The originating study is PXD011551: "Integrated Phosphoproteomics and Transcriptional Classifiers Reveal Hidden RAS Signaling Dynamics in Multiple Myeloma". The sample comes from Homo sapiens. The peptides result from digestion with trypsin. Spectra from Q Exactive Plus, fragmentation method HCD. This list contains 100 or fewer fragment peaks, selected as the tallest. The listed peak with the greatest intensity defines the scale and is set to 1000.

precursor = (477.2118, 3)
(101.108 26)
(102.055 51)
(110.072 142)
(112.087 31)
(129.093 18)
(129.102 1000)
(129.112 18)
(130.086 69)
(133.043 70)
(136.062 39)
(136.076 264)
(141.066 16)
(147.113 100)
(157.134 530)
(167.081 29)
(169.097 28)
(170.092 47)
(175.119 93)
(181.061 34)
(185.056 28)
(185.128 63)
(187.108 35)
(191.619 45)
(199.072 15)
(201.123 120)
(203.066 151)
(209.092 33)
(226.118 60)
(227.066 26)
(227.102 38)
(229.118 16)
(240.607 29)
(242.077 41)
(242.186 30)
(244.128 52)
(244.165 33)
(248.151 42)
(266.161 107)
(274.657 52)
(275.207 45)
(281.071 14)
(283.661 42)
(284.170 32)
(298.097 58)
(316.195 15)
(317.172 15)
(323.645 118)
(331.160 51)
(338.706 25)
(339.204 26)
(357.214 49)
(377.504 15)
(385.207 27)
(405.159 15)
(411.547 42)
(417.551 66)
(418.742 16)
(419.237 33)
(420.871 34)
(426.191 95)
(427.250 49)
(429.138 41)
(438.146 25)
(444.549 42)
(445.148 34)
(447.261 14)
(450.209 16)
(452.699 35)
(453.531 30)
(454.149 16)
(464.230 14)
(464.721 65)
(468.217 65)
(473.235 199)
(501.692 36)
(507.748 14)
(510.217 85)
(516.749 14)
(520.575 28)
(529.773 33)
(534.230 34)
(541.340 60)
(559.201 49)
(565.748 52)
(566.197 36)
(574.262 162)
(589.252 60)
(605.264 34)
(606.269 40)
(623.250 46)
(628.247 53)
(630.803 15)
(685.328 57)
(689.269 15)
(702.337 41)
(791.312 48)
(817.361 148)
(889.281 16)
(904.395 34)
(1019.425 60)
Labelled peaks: 429.138 y_3 +KS[Phospho]D, 566.197 y_4 +H, 889.281 y_6 +YC[Carbamidomethyl], 445.148 y_6++, 501.692 y_7++ +L, 559.201 y_8++ +D, 623.250 y_9++ +K, 453.531 y_10+++ +L, 185.128 b_2 +AL, 541.340 b_5 +KDL, 203.066 y_2-H3PO4, 331.160 y_3-H3PO4, 468.217 y_4-H3PO4, 628.247 y_5-H3PO4, 791.312 y_6-H3PO4, 904.395 y_7-H3PO4, 452.699 y_7-H3PO4++, 1019.425 y_8-H3PO4, 510.217 y_8-H3PO4++, 574.262 y_9-H3PO4++, 630.803 y_10-H3PO4++, 157.134 a_2, 444.549 prec-H3PO4+++, 357.214 LKD internal, 426.191 C[Carbamidomethyl]HK internal, 589.252 YC[Carbamidomethyl]HK internal, 101.108 immonium K, 110.072 immonium H, 133.043 immonium C(cam), 136.076 immonium Y
Peptide call: ALKDLYC[Carbamidomethyl]HKS[Phospho]D [confident, 99%]
Modified residues: carbamidomethylation on C7 and phosphorylation on S10 | Chemical formula: C58H93N16O22PS | Calculated mass: 1428.6109 Da | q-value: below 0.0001 | Source protein: Cyclic AMP-responsive element-binding protein 1 (CREB1, P16220) | Organism: Homo sapiens | Neutral mass: 1428.614 Da